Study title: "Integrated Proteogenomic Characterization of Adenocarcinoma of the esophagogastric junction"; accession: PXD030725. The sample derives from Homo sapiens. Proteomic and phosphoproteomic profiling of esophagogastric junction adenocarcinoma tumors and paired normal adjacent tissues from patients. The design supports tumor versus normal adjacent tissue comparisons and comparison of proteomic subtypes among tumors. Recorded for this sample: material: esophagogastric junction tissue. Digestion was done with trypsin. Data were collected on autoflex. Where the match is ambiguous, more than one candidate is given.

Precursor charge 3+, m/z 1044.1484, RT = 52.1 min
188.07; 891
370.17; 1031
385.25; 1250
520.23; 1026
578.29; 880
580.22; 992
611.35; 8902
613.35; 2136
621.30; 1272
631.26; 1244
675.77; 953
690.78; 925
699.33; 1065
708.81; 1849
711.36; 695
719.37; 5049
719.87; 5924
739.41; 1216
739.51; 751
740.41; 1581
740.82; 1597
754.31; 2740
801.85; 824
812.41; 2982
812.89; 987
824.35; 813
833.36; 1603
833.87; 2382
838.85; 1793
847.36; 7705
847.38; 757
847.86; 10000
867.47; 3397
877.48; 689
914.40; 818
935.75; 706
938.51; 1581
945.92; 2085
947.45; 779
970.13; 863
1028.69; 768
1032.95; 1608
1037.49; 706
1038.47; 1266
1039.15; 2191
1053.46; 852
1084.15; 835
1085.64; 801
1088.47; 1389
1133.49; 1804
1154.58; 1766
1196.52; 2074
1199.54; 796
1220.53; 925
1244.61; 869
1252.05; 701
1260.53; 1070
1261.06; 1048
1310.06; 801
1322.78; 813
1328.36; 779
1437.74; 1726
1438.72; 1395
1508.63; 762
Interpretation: LLVSC(+57.02)HSDGSYC(+57.02)QWPVSSEAQQPEPLR [good]
Molecular formula: C134H204N38O45S2
Explained intensity: 57%
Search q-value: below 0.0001
Organism: Homo sapiens
Neutral mass: 3129.423 Da
Ion assignments: y3 385.25, y5 611.35, y6 739.41, y7 867.47, y8 938.51, y10 1154.58, y11^2+ 621.30, y13 1437.74, y13^2+ 719.37, y14^2+ 812.41, b13^2+ 754.31, b14^2+ 847.36, b21^2+ 1196.52, b22^2+ 1260.53, y16-H2O^2+ 947.45, b14-NH3^2+ 838.85, b19-NH3^2+ 1088.47, b22-NH3^2+ 1252.05, p-NH3^3+ 1038.47, y13^2+ M+1 719.87, b14^2+ M+1 847.86